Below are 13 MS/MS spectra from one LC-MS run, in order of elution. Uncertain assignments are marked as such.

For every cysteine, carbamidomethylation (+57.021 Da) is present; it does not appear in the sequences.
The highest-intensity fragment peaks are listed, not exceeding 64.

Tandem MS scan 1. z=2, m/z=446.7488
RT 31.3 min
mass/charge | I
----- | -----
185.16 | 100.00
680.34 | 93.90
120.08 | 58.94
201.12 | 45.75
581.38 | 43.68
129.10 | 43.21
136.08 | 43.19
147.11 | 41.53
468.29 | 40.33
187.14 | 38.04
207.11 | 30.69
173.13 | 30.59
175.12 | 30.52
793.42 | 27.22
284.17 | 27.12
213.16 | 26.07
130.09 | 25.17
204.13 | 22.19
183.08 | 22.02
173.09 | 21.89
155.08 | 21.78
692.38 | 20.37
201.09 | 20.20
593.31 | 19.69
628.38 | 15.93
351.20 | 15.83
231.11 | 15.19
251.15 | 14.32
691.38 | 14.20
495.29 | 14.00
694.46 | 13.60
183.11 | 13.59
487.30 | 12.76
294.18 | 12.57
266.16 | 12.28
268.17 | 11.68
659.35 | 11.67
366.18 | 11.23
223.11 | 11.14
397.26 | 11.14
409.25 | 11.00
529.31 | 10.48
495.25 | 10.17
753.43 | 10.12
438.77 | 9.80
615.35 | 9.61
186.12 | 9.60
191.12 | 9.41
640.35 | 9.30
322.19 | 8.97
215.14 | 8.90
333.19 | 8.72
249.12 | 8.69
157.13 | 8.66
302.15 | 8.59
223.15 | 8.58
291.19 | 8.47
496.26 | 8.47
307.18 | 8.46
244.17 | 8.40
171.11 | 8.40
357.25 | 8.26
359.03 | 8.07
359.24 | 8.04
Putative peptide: VLGQGSFGK
Probability correct: 0.99
Monoisotopic mass: 891.4814 Da
Fragment ions: 185.16 [a2]; 680.34 [y7]; 120.08 [immonium F]; 129.10 [y1-H2O]; 147.11 [y1]; 793.42 [y8]; 213.16 [b2]; 130.09 [y1-NH3]; 204.13 [y2]; 351.20 [y3]; 495.25 [y5]; 186.12 [y2-H2O]; 333.19 [y3-H2O]

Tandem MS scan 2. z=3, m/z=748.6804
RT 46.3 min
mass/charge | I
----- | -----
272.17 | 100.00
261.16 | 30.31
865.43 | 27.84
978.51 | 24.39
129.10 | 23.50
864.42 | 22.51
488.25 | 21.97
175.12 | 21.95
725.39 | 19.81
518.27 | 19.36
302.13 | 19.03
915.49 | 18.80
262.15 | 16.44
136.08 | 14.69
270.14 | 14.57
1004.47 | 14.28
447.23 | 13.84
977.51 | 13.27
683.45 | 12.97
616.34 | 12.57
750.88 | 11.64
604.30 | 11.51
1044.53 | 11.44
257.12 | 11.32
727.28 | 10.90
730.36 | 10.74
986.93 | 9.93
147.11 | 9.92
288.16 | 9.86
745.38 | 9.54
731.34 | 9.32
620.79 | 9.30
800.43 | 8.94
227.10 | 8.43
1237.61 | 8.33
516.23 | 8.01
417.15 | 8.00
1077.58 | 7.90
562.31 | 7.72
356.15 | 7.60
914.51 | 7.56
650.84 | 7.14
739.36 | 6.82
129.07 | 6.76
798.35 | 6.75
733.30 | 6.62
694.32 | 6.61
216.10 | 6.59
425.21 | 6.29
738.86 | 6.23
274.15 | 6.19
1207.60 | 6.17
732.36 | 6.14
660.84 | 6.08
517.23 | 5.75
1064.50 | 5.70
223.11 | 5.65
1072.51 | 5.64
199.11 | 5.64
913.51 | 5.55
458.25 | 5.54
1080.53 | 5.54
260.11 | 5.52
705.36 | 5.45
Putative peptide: VRKPEDPEECPEEVYDPR
Probability correct: 0.90
Monoisotopic mass: 2243.0165 Da; Source protein: PSME3-interacting protein (PSME3IP1, Q9GZU8)
Fragment ions: 272.17 [y2]; 175.12 [y1]; 725.39 [b6]; 136.08 [immonium Y]; 1004.47 [y8]; 986.93 [b16²⁺]; 620.79 [b10²⁺]; 356.15 [int. PEE]; 798.35 [b13²⁺]; 1080.53 [b9]

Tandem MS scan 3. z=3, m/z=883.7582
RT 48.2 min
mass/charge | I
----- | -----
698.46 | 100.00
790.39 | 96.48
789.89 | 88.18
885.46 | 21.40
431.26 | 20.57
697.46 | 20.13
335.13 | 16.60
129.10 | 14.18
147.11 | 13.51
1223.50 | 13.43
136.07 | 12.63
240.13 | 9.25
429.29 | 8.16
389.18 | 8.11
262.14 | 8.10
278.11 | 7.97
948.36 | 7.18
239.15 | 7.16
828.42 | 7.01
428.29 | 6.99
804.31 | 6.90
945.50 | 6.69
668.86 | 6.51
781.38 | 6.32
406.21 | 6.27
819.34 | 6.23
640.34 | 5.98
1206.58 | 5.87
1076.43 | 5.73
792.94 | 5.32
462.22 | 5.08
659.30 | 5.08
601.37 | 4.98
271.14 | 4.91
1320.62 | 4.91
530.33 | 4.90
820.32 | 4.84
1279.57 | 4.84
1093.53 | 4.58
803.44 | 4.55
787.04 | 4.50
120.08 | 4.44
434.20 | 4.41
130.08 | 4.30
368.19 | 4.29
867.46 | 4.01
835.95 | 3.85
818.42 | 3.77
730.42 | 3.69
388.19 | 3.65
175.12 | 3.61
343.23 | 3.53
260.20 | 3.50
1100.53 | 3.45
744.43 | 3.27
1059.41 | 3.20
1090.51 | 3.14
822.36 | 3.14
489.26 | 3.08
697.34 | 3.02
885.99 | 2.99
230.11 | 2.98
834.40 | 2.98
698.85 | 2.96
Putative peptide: QKPM[Oxidation]NVGLSETQNGGM[Oxidation]SQEAVGNIK
Probability correct: 0.90
Monoisotopic mass: 2648.2534 Da; Source protein: ATP-dependent RNA helicase DDX18 (DDX18, Q9NVP1)
Fragment ions: 431.26 [y4]; 129.10 [y1-H2O]; 147.11 [y1]; 240.13 [b2-NH3]; 239.15 [b2-H2O]; 945.50 [y9]; 1206.58 [y12]; 601.37 [y6]; 1320.62 [y13]; 530.33 [y5]; 120.08 [b2-H2O²⁺]; 130.08 [y1-NH3]; 260.20 [y2]; 697.34 [b6-NH3]

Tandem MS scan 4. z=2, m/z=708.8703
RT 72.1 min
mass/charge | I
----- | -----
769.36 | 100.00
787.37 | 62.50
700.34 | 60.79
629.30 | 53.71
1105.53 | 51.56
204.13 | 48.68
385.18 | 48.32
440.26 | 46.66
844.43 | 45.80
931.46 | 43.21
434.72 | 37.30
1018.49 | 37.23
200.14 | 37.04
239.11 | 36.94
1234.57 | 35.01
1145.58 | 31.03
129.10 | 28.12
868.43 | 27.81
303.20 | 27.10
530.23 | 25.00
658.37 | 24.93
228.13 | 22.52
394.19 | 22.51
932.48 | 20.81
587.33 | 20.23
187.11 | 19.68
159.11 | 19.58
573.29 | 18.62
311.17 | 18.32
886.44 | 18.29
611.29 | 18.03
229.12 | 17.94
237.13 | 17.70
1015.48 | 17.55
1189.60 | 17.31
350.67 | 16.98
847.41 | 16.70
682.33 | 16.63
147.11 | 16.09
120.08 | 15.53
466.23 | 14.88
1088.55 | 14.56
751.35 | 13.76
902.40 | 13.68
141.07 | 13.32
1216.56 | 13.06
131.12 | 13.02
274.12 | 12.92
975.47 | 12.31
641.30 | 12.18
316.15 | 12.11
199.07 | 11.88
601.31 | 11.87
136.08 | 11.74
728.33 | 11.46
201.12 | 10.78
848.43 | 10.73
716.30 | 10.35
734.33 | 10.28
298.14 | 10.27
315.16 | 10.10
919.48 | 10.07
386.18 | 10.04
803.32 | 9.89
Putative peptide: NLTLQLEQESNK
Probability correct: 0.90
Monoisotopic mass: 1415.7256 Da; Source protein: Rho-associated protein kinase 1 (ROCK1, Q13464)
Fragment ions: 200.14 [a2]; 129.10 [y1-H2O]; 228.13 [b2]; 311.17 [b3-H2O]; 1189.60 [y10]; 847.41 [y7]; 147.11 [y1]; 1088.55 [y9]; 975.47 [y8]; 734.33 [y6]
Likely co-fragmented peptide: HTFSGVASVESSSGEAFHVGK [z=3] - 204.13 [y2]; 239.11 [b2]; 303.20 [y3]; 386.18 [b3]; 440.26 [y4]; 530.23 [b5]; 629.30 [b6]; 658.37 [y6]; 700.34 [b7]; 787.37 [b8]; 844.43 [y8]; 886.44 [b9]; 931.46 [y9]; 1015.48 [b10]; 1018.49 [y10]; 1105.53 [y11]; 1234.57 [y12]

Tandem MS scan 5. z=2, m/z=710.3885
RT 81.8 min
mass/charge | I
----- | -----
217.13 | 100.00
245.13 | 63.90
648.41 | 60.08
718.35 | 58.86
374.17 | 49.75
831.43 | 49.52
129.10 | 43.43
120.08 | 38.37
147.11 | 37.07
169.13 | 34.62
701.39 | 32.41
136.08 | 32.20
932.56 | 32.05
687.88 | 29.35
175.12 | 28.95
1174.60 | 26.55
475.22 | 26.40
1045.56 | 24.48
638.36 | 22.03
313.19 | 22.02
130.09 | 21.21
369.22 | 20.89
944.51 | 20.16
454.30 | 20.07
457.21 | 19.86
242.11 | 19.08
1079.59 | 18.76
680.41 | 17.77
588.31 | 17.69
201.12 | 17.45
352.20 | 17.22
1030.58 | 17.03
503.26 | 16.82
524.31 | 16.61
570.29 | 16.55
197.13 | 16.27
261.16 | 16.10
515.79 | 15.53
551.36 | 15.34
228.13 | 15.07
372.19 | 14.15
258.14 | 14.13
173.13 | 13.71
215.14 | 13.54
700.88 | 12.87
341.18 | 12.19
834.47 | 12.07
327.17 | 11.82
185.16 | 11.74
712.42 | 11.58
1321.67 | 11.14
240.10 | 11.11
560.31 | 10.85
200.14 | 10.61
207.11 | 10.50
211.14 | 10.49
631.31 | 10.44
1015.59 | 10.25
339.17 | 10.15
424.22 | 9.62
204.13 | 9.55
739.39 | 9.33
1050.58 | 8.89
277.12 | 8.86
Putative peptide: SGPVM[Oxidation]GGGLPPPPIK
Probability correct: 0.99
Monoisotopic mass: 1418.7592 Da; Source protein: YTH domain-containing family protein 1 (YTHDF1, Q9BYJ9)
Fragment ions: 648.41 [y6]; 129.10 [y1-H2O]; 147.11 [y1]; 701.39 [parent-H2O²⁺]; 932.56 [y10]; 638.36 [y13²⁺]; 313.19 [a4]; 130.09 [y1-NH3]; 454.30 [y4]; 242.11 [b3]; 1079.59 [y11]; 551.36 [y5]; 228.13 [int. GGL]; 341.18 [b4]; 1015.59 [y11-CH4SO]; 424.22 [b5-CH4SO]

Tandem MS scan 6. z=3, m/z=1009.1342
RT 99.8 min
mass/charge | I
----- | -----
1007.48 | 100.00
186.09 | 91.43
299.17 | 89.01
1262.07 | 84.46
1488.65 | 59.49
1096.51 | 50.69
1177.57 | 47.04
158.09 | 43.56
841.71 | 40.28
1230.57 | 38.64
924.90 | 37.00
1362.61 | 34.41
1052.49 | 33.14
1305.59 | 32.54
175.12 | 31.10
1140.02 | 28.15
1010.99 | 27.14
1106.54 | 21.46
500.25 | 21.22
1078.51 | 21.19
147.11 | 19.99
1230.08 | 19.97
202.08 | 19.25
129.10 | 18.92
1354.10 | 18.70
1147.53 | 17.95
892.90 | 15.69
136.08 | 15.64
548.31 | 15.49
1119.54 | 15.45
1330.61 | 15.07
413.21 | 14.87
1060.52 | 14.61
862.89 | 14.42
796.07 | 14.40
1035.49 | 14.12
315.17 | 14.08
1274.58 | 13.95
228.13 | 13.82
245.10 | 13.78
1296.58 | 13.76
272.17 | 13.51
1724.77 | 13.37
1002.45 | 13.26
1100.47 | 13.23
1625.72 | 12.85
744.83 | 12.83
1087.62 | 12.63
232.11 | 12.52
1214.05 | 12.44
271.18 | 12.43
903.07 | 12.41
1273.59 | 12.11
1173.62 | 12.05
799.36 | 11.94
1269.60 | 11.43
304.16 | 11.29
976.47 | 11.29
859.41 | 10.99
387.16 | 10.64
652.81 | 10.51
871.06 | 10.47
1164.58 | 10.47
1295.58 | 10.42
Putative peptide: KLAEGSAYEEVPTSM[Oxidation]M[Oxidation]YSENDISNSIK
Probability correct: 0.60
Fragment ions: 1177.57 [b11]; 924.90 [y16²⁺]; 1106.54 [y10]; 1078.51 [b10]; 147.11 [y1]; 129.10 [y1-H2O]; 892.90 [y16-CH4SO²⁺]; 136.08 [immonium Y]; 548.31 [y5]; 1269.60 [y11]

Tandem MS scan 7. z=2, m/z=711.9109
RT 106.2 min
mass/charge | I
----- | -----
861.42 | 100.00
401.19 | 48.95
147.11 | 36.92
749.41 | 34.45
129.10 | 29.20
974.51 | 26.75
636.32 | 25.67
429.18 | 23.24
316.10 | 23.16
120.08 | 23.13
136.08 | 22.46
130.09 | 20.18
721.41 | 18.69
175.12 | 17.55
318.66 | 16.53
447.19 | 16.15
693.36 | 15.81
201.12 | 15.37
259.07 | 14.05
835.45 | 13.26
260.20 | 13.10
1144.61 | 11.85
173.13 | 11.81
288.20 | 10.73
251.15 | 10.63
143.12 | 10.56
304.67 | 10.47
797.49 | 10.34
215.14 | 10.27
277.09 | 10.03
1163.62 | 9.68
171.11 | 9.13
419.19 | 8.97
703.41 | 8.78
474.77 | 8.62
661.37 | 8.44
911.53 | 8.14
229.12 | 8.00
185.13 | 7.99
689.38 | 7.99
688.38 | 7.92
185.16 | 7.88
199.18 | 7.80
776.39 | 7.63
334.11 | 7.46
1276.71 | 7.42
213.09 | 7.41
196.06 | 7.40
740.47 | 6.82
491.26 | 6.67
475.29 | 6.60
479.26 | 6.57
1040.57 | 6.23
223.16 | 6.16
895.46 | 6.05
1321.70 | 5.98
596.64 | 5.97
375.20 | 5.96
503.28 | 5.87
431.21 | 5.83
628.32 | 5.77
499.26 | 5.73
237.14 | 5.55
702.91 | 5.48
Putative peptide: RSFTPVFLGSALK
Probability correct: 0.99
Monoisotopic mass: 1421.8031 Da; Source protein: Elongation factor G, mitochondrial (GFM1, Q96RP9)
Fragment ions: 147.11 [y1]; 129.10 [y1-H2O]; 120.08 [immonium F]; 130.09 [y1-NH3]; 835.45 [b7]; 260.20 [y2]; 1163.62 [b11]; 703.41 [parent-H2O²⁺ M+1]; 474.77 [b8²⁺]; 688.38 [b6]; 1276.71 [b12]; 475.29 [y5]; 503.28 [b9²⁺]; 702.91 [parent-H2O²⁺]
Likely co-fragmented peptide: EM[Oxidation]GIIPSWGGTTR [z=2] - 175.12 [y1]; 277.09 [b2]; 334.11 [b3]; 447.19 [b4]; 491.26 [y5]; 861.42 [y8]; 974.51 [y9]; 1144.61 [y11]

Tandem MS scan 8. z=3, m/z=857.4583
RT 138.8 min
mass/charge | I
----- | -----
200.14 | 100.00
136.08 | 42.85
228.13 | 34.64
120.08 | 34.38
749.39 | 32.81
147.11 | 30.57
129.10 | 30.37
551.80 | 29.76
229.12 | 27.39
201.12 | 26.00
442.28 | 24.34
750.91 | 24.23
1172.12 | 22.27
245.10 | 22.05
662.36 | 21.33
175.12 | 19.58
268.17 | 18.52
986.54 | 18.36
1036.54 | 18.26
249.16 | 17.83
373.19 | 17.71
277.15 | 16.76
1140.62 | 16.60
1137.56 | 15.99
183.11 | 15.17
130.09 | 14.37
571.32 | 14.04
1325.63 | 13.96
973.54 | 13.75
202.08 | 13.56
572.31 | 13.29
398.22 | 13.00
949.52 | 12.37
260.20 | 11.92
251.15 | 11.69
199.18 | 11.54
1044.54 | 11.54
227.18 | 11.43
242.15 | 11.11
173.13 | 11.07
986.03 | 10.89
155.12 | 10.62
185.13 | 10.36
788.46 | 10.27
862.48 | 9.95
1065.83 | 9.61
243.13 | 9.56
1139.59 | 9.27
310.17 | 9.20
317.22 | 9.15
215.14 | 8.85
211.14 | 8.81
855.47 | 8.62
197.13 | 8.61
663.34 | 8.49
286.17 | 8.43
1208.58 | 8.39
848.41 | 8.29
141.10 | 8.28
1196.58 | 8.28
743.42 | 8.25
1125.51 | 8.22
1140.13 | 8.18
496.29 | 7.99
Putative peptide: NIPM[Oxidation]KPPTPLLNTTSSLSGYPLGR
Probability correct: 0.90
Monoisotopic mass: 2569.3574 Da; Source protein: Pleckstrin homology-like domain family B member 2 (PHLDB2, Q86SQ0)
Fragment ions: 200.14 [a2]; 136.08 [immonium Y]; 228.13 [b2]; 749.39 [y7]; 442.28 [y4]; 1172.12 [y22²⁺]; 662.36 [y6]; 175.12 [y1]; 268.17 [int. PLG]; 1036.54 [y10]; 373.19 [int. PM[Oxidation]K]; 949.52 [y9]; 986.03 [y19²⁺]; 862.48 [y8]

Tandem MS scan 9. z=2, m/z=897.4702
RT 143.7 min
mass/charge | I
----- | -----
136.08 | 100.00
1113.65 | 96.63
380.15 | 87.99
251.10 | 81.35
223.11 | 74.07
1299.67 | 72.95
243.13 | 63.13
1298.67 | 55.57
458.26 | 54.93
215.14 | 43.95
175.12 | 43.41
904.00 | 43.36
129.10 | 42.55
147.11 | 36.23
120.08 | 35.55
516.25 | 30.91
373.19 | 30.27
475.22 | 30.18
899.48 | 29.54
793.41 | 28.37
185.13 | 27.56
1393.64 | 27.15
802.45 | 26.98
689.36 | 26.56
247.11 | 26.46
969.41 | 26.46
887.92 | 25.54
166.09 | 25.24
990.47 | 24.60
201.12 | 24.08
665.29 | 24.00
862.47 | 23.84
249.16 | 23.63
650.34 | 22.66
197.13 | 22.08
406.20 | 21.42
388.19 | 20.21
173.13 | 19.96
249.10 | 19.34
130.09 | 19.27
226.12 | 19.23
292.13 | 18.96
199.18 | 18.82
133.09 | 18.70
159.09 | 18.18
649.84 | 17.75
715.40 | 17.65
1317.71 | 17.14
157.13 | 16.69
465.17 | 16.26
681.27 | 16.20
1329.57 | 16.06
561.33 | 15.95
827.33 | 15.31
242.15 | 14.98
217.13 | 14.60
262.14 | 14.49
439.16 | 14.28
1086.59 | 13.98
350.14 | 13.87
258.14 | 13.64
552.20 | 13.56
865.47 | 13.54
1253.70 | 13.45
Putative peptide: ELYAGM[Oxidation]PTIQITALEK
Probability correct: 0.90
Monoisotopic mass: 1792.9281 Da; Source protein: HEAT repeat-containing protein 1 (HEATR1, Q9H583)
Fragment ions: 136.08 [immonium Y]; 1113.65 [y10]; 243.13 [b2]; 215.14 [a2]; 129.10 [y1-H2O]; 147.11 [y1]; 516.25 [b5-H2O]; 406.20 [b3]; 388.19 [b3-H2O]; 130.09 [y1-NH3]; 292.13 [int. YAG]; 1317.71 [y12]; 561.33 [y5]; 439.16 [int. YAGM[Oxidation]]; 258.14 [y2-H2O]; 865.47 [parent-CH4SO²⁺]; 1253.70 [y12-CH4SO]

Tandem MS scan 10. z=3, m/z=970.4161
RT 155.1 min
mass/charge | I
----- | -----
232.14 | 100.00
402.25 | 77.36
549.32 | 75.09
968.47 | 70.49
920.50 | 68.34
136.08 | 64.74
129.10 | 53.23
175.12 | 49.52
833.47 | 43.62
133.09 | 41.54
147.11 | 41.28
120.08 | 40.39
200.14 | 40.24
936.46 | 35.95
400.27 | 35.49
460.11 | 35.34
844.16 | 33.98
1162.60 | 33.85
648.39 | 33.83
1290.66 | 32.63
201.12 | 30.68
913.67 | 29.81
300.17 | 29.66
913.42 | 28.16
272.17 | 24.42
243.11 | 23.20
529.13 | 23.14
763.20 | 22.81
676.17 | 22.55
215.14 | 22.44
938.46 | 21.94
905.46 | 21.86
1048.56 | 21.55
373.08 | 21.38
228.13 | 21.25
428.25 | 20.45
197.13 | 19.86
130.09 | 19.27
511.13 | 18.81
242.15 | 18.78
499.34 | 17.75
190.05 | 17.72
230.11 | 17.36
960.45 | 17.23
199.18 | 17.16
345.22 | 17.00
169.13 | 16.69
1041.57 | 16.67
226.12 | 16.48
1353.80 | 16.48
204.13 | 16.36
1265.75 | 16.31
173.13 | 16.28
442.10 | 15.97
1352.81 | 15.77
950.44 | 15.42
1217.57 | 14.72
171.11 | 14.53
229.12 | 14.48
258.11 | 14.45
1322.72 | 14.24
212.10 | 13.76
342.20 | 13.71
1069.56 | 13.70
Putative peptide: CDNSSM[Oxidation]SLQMGYTQGANQSGQVFGLGR
Probability correct: 0.50
Could also be: CDNSSMSLQM[Oxidation]GYTQGANQSGQVFGLGR (prob. 0.40)
Source protein: Calponin-2 (CNN2, Q99439)
Fragment ions, assuming the first: 232.14 [y2]; 402.25 [y4]; 549.32 [y5]; 920.50 [y9]; 136.08 [immonium Y]; 175.12 [y1]; 833.47 [y8]; 120.08 [immonium F]; 460.11 [b4-NH3]; 1162.60 [y11]; 648.39 [y6]; 1290.66 [y13]; 243.11 [int. GAN]; 1048.56 [y10]; 373.08 [b3-NH3]; 228.13 [int. GLG]; 345.22 [y3]

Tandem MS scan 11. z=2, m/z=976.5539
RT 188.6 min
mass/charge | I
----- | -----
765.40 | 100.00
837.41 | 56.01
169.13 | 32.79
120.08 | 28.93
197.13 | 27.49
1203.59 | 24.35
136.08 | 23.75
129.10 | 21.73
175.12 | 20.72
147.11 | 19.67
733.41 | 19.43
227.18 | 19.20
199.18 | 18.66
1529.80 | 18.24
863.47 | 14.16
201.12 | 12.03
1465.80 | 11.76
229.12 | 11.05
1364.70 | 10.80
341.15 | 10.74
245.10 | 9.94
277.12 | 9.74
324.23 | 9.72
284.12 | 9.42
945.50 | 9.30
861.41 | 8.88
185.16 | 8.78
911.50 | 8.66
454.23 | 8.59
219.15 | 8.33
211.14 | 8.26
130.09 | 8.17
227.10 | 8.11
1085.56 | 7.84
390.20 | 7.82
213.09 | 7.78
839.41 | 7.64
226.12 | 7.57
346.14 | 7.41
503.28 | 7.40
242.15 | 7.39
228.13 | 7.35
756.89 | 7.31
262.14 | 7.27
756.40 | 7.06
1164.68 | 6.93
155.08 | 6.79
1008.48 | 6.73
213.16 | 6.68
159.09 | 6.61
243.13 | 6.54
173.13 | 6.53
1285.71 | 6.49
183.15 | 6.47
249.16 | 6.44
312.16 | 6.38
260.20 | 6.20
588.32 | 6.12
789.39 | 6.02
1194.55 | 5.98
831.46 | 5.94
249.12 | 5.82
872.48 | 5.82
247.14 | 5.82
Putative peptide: LIPVPM[Oxidation]ATQIQQLLQDK
Probability correct: 0.99
Monoisotopic mass: 1951.0812 Da; Source protein: Vam6/Vps39-like protein (VPS39, Q96JC1)
Fragment ions: 765.40 [y13²⁺]; 129.10 [y1-H2O]; 147.11 [y1]; 733.41 [y13-CH4SO²⁺]; 227.18 [b2]; 199.18 [a2]; 1529.80 [y13]; 863.47 [y15²⁺]; 1465.80 [y13-CH4SO]; 324.23 [b3]; 911.50 [y16-NH3²⁺]; 130.09 [y1-NH3]; 390.20 [y3]; 503.28 [y4]; 756.89 [y13-NH3²⁺]; 262.14 [y2]; 756.40 [y13-H2O²⁺]; 1285.71 [y11]; 872.48 [y7]

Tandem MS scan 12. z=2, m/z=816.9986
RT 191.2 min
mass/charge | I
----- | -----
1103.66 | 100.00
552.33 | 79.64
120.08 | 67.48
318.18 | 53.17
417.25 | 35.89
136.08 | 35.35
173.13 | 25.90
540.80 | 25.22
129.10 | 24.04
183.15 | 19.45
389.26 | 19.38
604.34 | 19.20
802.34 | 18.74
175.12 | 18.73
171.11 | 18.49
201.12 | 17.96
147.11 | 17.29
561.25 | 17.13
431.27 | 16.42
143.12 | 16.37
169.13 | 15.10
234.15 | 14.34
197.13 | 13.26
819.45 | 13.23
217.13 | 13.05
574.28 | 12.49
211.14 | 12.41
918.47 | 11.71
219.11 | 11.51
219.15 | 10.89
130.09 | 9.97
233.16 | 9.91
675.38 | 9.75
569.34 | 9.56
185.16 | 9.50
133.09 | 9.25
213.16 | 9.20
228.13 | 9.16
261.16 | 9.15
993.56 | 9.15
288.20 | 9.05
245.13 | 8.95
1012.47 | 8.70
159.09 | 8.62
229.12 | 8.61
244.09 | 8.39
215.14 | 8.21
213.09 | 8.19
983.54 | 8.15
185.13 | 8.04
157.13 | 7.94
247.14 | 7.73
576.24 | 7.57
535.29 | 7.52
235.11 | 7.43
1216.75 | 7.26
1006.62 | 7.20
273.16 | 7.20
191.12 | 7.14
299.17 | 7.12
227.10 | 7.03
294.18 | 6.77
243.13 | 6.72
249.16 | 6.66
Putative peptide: VAFVIPPVVAAPPSLR
Probability correct: 0.99
Monoisotopic mass: 1631.9763 Da; Source protein: E1A-binding protein p400 (EP400, Q96L91)
Fragment ions: 1103.66 [y11]; 552.33 [y11²⁺]; 120.08 [immonium F]; 318.18 [b3]; 417.25 [b4]; 173.13 [int. SL-CO]; 183.15 [int. IP-CO]; 389.26 [a4]; 175.12 [y1]; 171.11 [b2]; 201.12 [int. SL]; 431.27 [int. AFVI]; 143.12 [a2]; 169.13 [int. PV-CO]; 197.13 [int. PV]; 211.14 [int. IP]; 219.11 [int. AF]; 219.15 [int. FV-CO]; 569.34 [y5]; 185.16 [int. VI-CO]; 213.16 [int. VI]; 288.20 [y2]; 247.14 [int. FV]; 1216.75 [y12]; 191.12 [int. AF-CO]; 294.18 [int. PPV]

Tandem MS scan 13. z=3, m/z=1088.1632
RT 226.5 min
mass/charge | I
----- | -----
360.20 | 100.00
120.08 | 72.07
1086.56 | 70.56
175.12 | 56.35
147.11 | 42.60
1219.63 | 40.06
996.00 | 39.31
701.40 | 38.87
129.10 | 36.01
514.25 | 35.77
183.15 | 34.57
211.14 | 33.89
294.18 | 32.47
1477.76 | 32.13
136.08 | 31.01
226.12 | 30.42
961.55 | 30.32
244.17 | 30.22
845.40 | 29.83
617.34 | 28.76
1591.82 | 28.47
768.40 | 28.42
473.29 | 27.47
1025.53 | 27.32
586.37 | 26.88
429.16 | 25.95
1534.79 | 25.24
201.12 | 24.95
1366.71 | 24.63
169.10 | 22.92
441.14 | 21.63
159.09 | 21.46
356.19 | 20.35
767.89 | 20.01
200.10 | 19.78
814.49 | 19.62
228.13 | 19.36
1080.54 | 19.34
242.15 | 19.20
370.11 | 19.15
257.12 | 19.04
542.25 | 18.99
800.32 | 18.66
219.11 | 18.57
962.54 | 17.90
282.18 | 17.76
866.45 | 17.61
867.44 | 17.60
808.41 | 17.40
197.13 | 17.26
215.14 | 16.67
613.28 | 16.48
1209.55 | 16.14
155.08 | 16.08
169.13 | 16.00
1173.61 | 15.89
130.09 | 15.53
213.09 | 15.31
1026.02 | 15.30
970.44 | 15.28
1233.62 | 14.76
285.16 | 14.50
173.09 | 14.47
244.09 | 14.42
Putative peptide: AGQSTEEEM[Oxidation]YNNETAGPAFEEFLDLLGQR
Probability correct: 0.90
Monoisotopic mass: 3261.4408 Da; Source protein: Signal-induced proliferation-associated 1-like protein 2 (SIPA1L2, Q9P2F8)
Fragment ions: 360.20 [y3]; 120.08 [immonium F]; 175.12 [y1]; 1219.63 [y10]; 701.40 [y6]; 136.08 [immonium Y]; 226.12 [int. AGP]; 961.55 [y8]; 1591.82 [y14]; 768.40 [y13²⁺ M+1]; 473.29 [y4]; 586.37 [y5]; 1534.79 [y13]; 1366.71 [y11]; 767.89 [y13²⁺]; 814.49 [y7]; 257.12 [b3]

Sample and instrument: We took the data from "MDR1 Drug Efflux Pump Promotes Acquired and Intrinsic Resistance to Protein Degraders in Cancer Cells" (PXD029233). The sample derives from Homo sapiens. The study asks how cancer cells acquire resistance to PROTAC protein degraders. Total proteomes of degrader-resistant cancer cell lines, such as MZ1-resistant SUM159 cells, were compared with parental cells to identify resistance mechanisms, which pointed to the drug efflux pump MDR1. Sample details: strain: SUM159; material: cancer cells; resistance: MZ1-resistant; extract: total proteome. The digest was prepared with trypsin. MS2 fragmentation method: HCD.